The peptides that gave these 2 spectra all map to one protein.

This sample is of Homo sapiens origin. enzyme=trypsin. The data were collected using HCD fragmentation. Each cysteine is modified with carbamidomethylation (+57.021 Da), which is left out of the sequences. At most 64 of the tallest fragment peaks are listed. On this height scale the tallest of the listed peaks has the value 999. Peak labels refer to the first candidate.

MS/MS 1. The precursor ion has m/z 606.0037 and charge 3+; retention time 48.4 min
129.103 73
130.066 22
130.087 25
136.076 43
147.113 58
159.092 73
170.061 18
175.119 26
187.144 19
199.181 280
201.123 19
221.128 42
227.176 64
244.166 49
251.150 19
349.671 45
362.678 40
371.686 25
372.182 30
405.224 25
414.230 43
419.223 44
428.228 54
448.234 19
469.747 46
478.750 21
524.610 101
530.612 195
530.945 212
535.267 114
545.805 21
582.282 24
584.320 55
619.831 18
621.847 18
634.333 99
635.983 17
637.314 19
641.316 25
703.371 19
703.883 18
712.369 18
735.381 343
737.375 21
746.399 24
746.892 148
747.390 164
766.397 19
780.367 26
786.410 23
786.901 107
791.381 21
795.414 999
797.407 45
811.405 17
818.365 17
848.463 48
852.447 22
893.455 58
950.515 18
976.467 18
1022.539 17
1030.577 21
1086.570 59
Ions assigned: y1 +R (175.119), y3 +CL (448.234), y4 +S (535.267), y5 +V (634.333), y6 +T (735.381), y7 +I (848.463), y9 +HT (1086.570), y10++ +R (621.847), y11++ +Y (703.371), y12++ +S (746.892), y13++ +P (795.414), y13+++ (530.612), b2 +LL (227.176), y13-H2O++ (786.410), y13-NH3++ (786.901), b8-H2O (950.515), a2 (199.181), internal TV (201.123), internal PSYRH (641.316), imm(Y) (136.076), y13+++ isotope (530.945), y12++ isotope (747.390)
Interpretation: LLPSYRHTITVSCLR (0.99)

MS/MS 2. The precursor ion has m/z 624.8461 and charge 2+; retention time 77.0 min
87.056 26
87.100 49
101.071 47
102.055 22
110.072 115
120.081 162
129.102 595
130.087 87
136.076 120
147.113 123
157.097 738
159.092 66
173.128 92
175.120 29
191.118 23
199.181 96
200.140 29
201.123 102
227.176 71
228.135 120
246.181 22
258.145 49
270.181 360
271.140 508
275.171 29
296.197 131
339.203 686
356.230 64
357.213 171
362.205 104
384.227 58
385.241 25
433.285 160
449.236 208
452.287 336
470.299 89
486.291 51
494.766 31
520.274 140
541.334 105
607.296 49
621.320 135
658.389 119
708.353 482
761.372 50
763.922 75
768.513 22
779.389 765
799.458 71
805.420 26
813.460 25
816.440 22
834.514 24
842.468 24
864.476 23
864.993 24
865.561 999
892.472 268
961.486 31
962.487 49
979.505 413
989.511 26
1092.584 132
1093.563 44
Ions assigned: y1 +K (147.113), y2 +Q (275.171), y3 +S (362.205), y4 +S (449.236), y5 +A (520.274), y6 +T (621.320), y7 +S (708.353), y8 +A (779.389), y9 +L (892.472), y10 +S (979.505), y11 +L (1092.584), b1 +[Carbamyl]-L (157.097), b2 +L (270.181), b3 +S (357.213), b4 +L (470.299), b5 +A (541.334), y1-NH3 (130.087), y2-NH3 (258.145), y8-H2O (761.372), y10-NH3 (962.487), b3-H2O (339.203), b4-H2O (452.287), a1 (129.102), internal LS-CO (173.128), internal LS (201.123), imm(Q) (101.071)
Interpretation: [Carbamyl]-LLSLASTASSQK (0.99)

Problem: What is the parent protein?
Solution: Transcription initiation factor TFIID subunit 2 (TAF2, Q6P1X5).

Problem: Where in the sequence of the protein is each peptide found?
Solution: LLSLASTASSQK (476-487), LLPSYRHTITVSCLR (842-856).

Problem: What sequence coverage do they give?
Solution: They cover 27 of 1199 residues (2%).